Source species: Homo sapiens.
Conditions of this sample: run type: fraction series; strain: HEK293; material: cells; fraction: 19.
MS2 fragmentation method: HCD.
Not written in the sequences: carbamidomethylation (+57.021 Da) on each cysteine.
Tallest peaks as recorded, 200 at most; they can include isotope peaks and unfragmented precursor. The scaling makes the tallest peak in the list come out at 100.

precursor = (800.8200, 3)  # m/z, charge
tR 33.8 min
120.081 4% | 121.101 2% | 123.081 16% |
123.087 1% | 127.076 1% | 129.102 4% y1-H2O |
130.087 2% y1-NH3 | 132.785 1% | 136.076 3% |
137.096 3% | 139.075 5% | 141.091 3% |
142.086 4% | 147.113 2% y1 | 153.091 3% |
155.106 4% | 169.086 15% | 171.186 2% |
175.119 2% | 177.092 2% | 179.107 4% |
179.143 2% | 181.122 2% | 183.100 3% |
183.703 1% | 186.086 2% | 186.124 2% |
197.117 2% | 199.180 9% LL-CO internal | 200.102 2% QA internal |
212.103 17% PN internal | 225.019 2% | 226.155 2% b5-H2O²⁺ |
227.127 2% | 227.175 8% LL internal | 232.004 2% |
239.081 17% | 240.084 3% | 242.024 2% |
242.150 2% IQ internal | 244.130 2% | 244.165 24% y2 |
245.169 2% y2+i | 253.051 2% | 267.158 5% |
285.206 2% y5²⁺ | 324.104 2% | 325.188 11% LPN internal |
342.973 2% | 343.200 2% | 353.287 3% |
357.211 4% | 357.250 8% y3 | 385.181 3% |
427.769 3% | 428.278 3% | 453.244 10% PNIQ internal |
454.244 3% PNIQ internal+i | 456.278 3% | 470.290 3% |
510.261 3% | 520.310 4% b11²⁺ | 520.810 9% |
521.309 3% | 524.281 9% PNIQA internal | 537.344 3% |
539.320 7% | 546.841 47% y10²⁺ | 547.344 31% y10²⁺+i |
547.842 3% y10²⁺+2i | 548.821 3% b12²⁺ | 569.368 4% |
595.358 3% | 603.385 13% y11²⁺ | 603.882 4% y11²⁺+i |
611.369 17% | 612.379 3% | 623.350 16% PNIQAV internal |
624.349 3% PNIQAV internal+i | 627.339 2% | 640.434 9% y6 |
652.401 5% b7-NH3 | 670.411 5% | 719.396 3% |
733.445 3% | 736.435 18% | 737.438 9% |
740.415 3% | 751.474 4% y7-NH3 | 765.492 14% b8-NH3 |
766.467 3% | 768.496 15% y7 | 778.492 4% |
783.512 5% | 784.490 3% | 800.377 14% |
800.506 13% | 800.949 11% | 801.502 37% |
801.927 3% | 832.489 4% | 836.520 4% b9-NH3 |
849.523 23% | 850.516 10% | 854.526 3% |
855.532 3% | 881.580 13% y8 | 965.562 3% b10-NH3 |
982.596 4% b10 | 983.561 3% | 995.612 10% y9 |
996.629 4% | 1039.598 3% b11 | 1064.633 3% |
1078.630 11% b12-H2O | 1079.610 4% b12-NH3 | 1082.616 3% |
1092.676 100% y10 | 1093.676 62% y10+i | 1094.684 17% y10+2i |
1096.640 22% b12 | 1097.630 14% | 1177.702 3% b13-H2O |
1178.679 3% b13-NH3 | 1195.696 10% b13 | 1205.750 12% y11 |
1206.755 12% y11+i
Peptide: KLLGGVTIAQ[+0.9840]GGVLPNIQAVLLPK
Probability correct: 0.90
Modifications: deamidation on Q10 | Chemical formula: C111H194N28O30 | Mass error: -5.6 ppm | Precursor neutral mass: 2399.438 Da | Order taken from the database: K1-Q10, V20-L21